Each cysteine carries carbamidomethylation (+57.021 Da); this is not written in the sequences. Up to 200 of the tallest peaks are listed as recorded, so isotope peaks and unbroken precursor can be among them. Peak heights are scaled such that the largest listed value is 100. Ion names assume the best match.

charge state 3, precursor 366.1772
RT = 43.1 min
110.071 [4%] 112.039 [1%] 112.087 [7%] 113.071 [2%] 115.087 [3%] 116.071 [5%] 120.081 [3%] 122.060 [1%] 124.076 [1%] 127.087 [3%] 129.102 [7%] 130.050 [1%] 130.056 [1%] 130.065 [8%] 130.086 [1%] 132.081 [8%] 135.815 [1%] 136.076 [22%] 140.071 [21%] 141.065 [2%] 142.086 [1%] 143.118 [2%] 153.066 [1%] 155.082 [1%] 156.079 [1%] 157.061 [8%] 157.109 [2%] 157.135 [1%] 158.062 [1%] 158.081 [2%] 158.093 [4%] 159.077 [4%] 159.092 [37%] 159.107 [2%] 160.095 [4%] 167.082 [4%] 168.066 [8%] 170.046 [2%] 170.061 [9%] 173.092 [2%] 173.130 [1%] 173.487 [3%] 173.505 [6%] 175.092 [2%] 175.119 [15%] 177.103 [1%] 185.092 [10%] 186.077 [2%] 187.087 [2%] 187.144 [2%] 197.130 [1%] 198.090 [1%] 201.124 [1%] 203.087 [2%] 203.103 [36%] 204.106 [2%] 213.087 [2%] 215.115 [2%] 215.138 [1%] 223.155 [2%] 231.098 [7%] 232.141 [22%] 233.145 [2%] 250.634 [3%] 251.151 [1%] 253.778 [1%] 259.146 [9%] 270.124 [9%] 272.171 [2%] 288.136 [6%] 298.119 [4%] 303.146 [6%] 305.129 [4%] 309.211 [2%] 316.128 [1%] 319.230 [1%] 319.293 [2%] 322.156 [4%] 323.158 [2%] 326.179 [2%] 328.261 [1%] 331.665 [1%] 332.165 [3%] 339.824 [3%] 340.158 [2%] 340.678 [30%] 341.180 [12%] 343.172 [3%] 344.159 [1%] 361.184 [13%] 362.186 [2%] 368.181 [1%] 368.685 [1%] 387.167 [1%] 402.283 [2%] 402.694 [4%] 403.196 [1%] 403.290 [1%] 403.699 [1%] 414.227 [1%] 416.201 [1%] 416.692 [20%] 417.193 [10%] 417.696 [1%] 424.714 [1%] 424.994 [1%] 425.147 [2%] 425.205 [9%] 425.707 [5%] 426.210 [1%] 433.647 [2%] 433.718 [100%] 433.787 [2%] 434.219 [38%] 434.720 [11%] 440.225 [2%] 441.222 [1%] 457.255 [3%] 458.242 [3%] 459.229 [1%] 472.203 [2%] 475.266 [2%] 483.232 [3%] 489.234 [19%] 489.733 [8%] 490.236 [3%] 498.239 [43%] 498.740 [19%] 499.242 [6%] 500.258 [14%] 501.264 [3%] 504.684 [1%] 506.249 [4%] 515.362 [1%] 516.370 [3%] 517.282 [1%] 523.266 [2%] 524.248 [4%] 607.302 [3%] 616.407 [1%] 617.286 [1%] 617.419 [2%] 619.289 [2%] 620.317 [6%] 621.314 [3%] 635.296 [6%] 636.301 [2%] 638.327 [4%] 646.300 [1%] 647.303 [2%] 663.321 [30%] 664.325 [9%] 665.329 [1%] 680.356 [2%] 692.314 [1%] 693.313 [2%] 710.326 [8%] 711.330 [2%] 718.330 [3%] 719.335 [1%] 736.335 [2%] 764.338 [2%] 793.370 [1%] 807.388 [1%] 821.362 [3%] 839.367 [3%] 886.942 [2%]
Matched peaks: y1 +R (175.119); y2 +G (232.141); y3 +E (361.184); y4 +R (517.282); y4^2 (259.146); y5 +Y (680.356); y5^2 (340.678); y6^2 +W (433.718); y7^2 +E (498.239); b2 +TE (231.098); y1-H2O (157.109); y1-NH3 (158.093); y2-NH3 (215.115); y3-H2O (343.172); y3-NH3 (344.159); y4-NH3 (500.258); y4-NH3^2 (250.634); y5-NH3 (663.321); y5-NH3^2 (332.165); y6-H2O^2 (424.714); y6-NH3^2 (425.205); y7-H2O^2 (489.234); b2-H2O (213.087); b5-H2O (718.330); a2 (203.103); internal EW-CO (288.136); internal EW-H2O (298.119); internal EW (316.128); internal WYR (506.249); internal EWYR (635.296); imm. R-NH3 (112.087); imm. Y (136.076); imm. W (159.092); imm. W M+1 (160.095); a2 M+1 (204.106); y2 M+1 (233.145); y5^2 M+1 (341.180); y3 M+1 (362.186); y6-NH3^2 M+1 (425.707); y6-NH3^2 M+2 (426.210); y6^2 M+1 (434.219); y6^2 M+2 (434.720); y7-H2O^2 M+1 (489.733); y7-H2O^2 M+2 (490.236); y7^2 M+1 (498.740); y7^2 M+2 (499.242); y4-NH3 M+1 (501.264); internal EWYR M+1 (636.301); y5-NH3 M+1 (664.325); y5-NH3 M+2 (665.329); b5-H2O M+1 (719.335)
Peptide call: TEWYREGR - confident, 99%
Elemental formula: C48H69N15O15
Error: +0.0 ppm
Backbone bonds with an ion: 7 of 7
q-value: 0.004
Measured neutral mass: 1095.510 Da

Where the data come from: Digest: trypsin. Peptide fragmentation: HCD.